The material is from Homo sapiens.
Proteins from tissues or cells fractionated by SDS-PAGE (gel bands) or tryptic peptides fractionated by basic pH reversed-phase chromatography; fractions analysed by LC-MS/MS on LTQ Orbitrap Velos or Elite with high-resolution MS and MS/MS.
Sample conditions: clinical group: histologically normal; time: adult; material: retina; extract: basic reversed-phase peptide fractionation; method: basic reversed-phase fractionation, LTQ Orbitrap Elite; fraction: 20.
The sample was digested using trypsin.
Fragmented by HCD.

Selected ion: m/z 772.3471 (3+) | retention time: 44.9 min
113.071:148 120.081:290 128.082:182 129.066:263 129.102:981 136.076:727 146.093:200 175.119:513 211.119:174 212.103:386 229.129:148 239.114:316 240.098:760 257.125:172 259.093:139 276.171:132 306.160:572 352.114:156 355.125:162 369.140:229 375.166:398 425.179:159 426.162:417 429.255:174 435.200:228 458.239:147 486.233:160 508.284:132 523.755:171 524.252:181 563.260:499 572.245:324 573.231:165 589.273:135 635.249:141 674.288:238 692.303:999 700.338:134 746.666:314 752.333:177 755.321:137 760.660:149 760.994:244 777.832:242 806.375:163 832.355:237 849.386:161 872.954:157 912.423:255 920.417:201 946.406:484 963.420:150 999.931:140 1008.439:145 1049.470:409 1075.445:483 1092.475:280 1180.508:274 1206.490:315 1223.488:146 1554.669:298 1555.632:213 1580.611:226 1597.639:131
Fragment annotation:
  120.081 imm(F)
  136.076 imm(Y)
  175.119 y1
  212.103 internal PN
  229.129 a2
  239.114 b2-H2O
  240.098 b2-NH3
  257.125 b2
  276.171 internal FK
  306.160 y2
  369.140 b3-NH3
  375.166 internal PNY
  425.179 b4-H2O
  426.162 b4-NH3
  435.200 y3
  563.260 y4
  572.245 b5-H2O
  573.231 b5-NH3
  635.249 internal PNYME
  674.288 y5-H2O
  692.303 y5
  700.338 b6-H2O
  832.355 y6-NH3
  849.386 y6
  912.423 b8-NH3
  946.406 y7-NH3
  1075.445 y8-NH3
  1092.475 y8
  1206.490 y9-NH3
Candidate sequences:
- QQEGFKPNYMENR(+0.98)EQEMR [firm]
Mods: citrullination on R13 | Calculated mass: 2314.0107 Da | Intensity explained: 58% | Organism: Homo sapiens | Order taken from the database: E3-M10, E11-N12